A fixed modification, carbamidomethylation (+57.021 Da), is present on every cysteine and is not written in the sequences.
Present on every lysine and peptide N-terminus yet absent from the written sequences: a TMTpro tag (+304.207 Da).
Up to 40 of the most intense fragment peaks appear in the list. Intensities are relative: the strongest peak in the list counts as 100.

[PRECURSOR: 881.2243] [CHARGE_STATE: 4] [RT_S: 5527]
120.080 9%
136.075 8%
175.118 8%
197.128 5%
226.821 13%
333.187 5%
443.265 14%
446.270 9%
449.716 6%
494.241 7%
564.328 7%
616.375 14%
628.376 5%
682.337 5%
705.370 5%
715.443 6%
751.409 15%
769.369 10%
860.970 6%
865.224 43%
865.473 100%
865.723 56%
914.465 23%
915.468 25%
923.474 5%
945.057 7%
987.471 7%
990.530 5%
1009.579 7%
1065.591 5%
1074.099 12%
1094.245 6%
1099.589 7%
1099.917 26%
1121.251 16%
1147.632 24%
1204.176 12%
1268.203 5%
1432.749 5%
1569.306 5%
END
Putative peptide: M[Oxidation]TESFAQLFEESLKEIETRPGSIVR (99%)
Modified residues: oxidation on M1
Chemical formula: C143[13C]14H255N35[15N]4O49S
Calculated monoisotopic mass: 3520.8733 Da
Matched intensity: 63%
Bond coverage: 13 of 24
Measured neutral mass: 3520.868 Da
Ions assigned:
| m/z | ion |
|---|---|
| 865.473 | prec-CH4SO++++ isotope |
| 865.723 | prec-CH4SO++++ 2nd isotope |
| 865.224 | prec-CH4SO++++ |
| 1147.632 | y17++ |
| 443.265 | y8++ |
| 1074.099 | y16++ |
| 1204.176 | y18++ |
| 769.369 | b4+ |
| 120.080 | imm F |
| 175.118 | y1+ |
| 1009.579 | y15++ |
| 987.471 | b6+ |
| 564.328 | y10++ |
| 945.057 | y14++ |
| 628.376 | y6+ |
| 990.530 | y23+++ |
| 923.474 | b6-CH4SO+ |
| 1268.203 | y19++ |
| 705.370 | b4-CH4SO+ |
| 682.337 | b3+ |
| 1065.591 | y16-NH3++ |
Further peaks fit a co-eluting peptide: NGFAGYPVVTEENELVGIITGR, 3+, precursor 880.47. Ions: y3+ 333.187, y4+ 446.270, y6+ 616.375, y7+ 715.443, b6+ 914.465

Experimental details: The proteins were cleaved with trypsin. The instrument in this experiment was Orbitrap Fusion Lumos.